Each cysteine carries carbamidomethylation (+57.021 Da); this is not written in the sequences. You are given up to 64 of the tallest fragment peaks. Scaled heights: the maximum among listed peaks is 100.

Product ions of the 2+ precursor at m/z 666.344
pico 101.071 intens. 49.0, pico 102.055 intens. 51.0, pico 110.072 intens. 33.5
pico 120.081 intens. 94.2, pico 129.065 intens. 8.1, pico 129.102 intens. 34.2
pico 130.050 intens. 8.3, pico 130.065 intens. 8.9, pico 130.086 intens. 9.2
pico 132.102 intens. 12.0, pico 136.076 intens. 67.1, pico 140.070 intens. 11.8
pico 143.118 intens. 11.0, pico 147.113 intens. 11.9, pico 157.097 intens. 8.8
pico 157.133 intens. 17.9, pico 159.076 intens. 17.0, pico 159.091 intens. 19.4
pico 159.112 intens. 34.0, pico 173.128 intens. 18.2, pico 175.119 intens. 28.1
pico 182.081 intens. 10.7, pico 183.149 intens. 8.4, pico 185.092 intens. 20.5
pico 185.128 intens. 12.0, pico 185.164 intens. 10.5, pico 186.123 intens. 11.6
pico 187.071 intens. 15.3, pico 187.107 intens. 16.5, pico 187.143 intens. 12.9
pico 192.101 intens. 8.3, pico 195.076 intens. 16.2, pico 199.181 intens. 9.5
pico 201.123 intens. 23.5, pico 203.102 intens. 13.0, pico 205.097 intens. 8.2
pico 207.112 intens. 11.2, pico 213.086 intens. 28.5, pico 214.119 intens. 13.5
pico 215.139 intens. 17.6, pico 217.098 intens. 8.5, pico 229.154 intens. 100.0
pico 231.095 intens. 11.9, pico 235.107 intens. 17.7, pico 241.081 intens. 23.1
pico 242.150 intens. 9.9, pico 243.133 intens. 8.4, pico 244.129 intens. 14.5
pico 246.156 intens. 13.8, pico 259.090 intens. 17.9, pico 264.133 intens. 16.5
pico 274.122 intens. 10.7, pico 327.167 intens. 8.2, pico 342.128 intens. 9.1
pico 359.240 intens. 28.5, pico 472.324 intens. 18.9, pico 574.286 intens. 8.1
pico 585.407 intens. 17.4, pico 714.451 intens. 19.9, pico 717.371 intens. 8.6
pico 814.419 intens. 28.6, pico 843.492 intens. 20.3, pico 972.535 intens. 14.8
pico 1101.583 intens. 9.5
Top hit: ETEEEELILAR (highly likely)
Molecular formula: C56H94N14O23
Monoisotopic mass: 1330.6616 Da
Neutral mass: 1330.673 Da
Fragment ions: a1 102.055 | y3 359.240 | b2-H2O 213.086 | y1 175.119 | y7 843.492 | y6 714.451 | y4 472.324 | y5 585.407 | y8 972.535 | y2 246.156 | a2 203.102 | b2 231.095 | y9 1101.583 | b3-H2O 342.128

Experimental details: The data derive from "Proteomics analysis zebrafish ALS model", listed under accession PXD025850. The specimen is from Danio rerio. Recorded for this sample: material: whole larvae; time: 6 days post fertilization. The peptides result from digestion with trypsin. The instrument in this experiment was Q Exactive.